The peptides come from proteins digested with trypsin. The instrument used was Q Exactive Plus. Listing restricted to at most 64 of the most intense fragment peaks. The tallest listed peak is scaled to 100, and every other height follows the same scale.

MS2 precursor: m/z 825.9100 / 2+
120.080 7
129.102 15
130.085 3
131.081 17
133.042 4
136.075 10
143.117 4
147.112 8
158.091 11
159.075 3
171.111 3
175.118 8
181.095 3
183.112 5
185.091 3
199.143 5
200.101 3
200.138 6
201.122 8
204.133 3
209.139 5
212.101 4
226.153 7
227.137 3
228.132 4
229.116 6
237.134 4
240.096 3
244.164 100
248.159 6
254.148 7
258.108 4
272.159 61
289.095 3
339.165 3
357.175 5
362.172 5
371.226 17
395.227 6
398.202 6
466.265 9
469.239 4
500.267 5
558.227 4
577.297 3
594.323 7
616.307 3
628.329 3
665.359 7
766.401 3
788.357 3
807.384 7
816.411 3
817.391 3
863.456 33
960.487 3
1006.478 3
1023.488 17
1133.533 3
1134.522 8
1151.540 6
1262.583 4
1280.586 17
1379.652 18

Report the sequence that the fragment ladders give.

The neutral mass calculated from the precursor m/z 825.9100 and charge 2+ is 1649.805 Da.

y series, C-terminal end first, starting from the mass of water plus a proton (19.018):
y1 147.112: +128.094 = K
y2 248.159: +101.047 = T
y3 395.227: +147.068 = F
y4 466.265: +71.038 = A
y5 594.323: +128.058 = Q
y6 665.359: +71.036 = A
y7 766.401: +101.042 = T
y8 863.456: +97.055 = P
y9 1023.488: +160.032 = C(+57.02)
y10 1151.540: +128.052 = Q
y11 1280.586: +129.046 = E
y12 1379.652: +99.066 = V
The whole peptide (MH+) lies 271.16 above the last y ion, matching a gap that this step does not resolve

We read the b series from the N-terminus, starting from a proton (1.007):
b1 159.075: +158.068 = T with the terminal +57.02
b2 272.159: +113.084 = L/I
b3 371.226: +99.067 = V
b4 500.267: +129.041 = E
b5 628.329: +128.062 = Q
b6 788.357: +160.028 = C(+57.02)

[+57.0215]-TLVEQC[+57.0215]PTAQAFTK, calculated mass 1649.808 Da, is the peptide that was matched. Telling L from I takes more than these masses.

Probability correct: 85%
Peak assignments: 244.16 (a2) | 272.16 (b2) | 863.46 (y8) | 1379.65 (y12) | 1023.49 (y9) | 371.23 (b3) | 1280.59 (y11) | 131.08 (a1) | 129.10 (y1-H2O) | 466.27 (y4) | 201.12 (VE-CO internal) | 1134.52 (y10-NH3) | 147.11 (y1) | 254.15 (b2-H2O) | 594.32 (y5) | 665.36 (y6) | 120.08 (imm F) | 1151.54 (y10) | 395.23 (y3) | 229.12 (VE internal) | 398.20 (PTAQ internal) | 248.16 (y2) | 500.27 (b4) | 357.18 (VEQ internal) | 469.24 (PTAQA internal) | 1262.58 (y11-H2O) | 258.11 (EQ internal) | 133.04 (imm C(cam)) | 130.09 (y1-NH3) | 577.30 (y5-NH3) | 339.17 (VEQ-H2O internal) | 788.36 (b6) | 240.10 (EQ-H2O internal) | 628.33 (b5) | 817.39 (parent-NH3++) | 616.31 (PTAQAF internal) | 200.10 (AQ internal) | 159.08 (b1) | 1133.53 (y10-H2O) | 766.40 (y7) | 289.10 (QC[+57.0215] internal)